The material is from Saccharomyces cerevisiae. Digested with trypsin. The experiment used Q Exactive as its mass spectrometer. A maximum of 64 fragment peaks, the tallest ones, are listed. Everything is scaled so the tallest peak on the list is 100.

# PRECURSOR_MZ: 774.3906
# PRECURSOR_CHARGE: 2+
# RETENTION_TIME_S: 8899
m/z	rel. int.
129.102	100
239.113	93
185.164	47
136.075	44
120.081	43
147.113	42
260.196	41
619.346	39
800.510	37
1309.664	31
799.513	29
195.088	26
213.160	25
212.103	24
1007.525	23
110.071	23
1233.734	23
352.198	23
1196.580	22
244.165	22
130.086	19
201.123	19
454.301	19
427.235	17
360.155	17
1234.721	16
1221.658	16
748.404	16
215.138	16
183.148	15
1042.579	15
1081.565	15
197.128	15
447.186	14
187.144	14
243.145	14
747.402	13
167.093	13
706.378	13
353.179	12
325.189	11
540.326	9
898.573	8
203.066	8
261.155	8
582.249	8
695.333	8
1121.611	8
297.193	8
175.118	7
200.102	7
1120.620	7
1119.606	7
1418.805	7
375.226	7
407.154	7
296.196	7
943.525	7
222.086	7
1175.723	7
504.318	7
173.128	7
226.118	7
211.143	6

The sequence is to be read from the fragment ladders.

Converting the precursor at m/z 774.3906 (2+) to neutral mass gives 1546.767 Da.

In the y series, reading runs from the C-terminus and begins at water plus a proton (19.018):
y1 147.113: +128.095 = K
y2 260.196: +113.083 = L/I
y3 375.226: +115.030 = D
y5 619.346: +244.120 = a gap that could be F + P, or L/I + M
y6 706.378: +87.032 = S
y? 1081.565: +375.187 = an unresolved gap
y? 1196.580: +115.015 = D
y? 1309.664: +113.084 = L/I
From the final y ion to the whole peptide (MH+): 238.11 = a gap that could be H + T

b-ion series, N-terminus onward, starting at 1.007 (a proton):
b2 239.113: +238.106 = a gap that could be H + T
b3 352.198: +113.085 = L/I
b5 582.249: +230.051 = a gap consistent with D + D
b6 695.333: +113.084 = L/I

Across the two ladders, b 582.249 to the complement of y 1081.565: 115.03 = D
Across the two ladders, b 695.333 to the complement of y 706.378: 147.07 = F

Sequence with mass gaps: <gap 238.106>LDDLFS<gap 244.120>DLK. L stands for leucine or isoleucine, which have the same mass.

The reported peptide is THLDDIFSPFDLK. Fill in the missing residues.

- TH: calculated 238.107, observed 238.106
- PF: calculated 244.121, observed 244.120
The peptide's calculated mass is 1546.767 Da.

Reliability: high
Ion assignments: 147.113 [y1 +K], 260.196 [y2 +L], 375.226 [y3 +D], 619.346 [y5 +PF], 706.378 [y6 +S], 1081.565 [y9 +DIF], 1196.580 [y10 +D], 1309.664 [y11 +L], 239.113 [b2 +TH], 352.198 [b3 +L], 582.249 [b5 +DD], 695.333 [b6 +I], 129.102 [y1-18], 130.086 [y1-17], 360.155 [int. PFD], 447.186 [int. SPFD], 110.071 [imm(H)], 120.081 [imm(F)]
Likely co-fragmented peptide: KNEYLVPVVMILK/2 at m/z 773.46, with 243.145 [b2], 504.318 [y4], 747.402 [b6], 799.513 [y7], 898.573 [y8], 943.525 [b8]